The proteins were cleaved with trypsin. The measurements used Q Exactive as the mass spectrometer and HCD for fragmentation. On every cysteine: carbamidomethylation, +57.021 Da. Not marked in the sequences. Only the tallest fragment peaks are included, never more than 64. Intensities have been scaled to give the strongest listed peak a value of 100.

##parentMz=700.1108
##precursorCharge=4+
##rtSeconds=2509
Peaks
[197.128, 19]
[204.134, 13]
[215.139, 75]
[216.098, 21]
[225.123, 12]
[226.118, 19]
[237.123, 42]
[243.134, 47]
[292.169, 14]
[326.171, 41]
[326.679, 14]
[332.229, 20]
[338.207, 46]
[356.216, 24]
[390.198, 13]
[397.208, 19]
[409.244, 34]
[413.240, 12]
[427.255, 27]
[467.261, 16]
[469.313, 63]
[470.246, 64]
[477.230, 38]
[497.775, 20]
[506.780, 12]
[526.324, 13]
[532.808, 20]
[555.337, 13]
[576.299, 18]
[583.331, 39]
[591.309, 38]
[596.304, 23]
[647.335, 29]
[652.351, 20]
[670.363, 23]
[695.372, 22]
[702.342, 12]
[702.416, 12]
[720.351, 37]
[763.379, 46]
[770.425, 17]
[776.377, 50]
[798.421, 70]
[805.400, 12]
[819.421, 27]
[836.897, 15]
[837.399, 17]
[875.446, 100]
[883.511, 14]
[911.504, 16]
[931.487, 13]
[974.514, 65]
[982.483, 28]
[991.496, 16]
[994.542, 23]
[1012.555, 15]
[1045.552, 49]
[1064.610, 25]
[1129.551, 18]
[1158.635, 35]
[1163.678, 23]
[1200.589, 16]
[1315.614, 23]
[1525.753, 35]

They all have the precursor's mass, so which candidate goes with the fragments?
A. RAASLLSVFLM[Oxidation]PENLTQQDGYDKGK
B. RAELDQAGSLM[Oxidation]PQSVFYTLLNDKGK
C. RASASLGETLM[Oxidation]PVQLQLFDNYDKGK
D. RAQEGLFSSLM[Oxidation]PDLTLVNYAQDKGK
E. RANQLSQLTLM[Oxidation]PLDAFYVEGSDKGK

The answer is E. How many b and y ions does each candidate match? 2 for A, 2 for B, 3 for C, 2 for D and 20 for E.

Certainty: 0.99
Fragment assignments: y2 +GK 204.134, y3 +K 332.229, y6 +GSD 591.309, y7 +E 720.351, y8 +V 819.421, y9 +Y 982.483, y10 +F 1129.551, y11 +A 1200.589, y12 +D 1315.614, y14 +PL 1525.753, y14^2 763.379, y15^2 +M[Oxidation] 836.897, b4 470.246, b5 +L 583.331, b5^2 292.169, b6 +S 670.363, b7 +Q 798.421, b8 +L 911.504, b9 +T 1012.555, b9^2 506.780, y7-H2O 702.342, y18-H2O^2 991.496, b6-H2O 652.351, b6-H2O^2 326.679, b9-H2O 994.542, b9-H2O^2 497.775, a5 555.337, a7 770.425, a8 883.511, int(PLD) 326.171, int(PLDA) 397.208, y15^2 iso1 837.399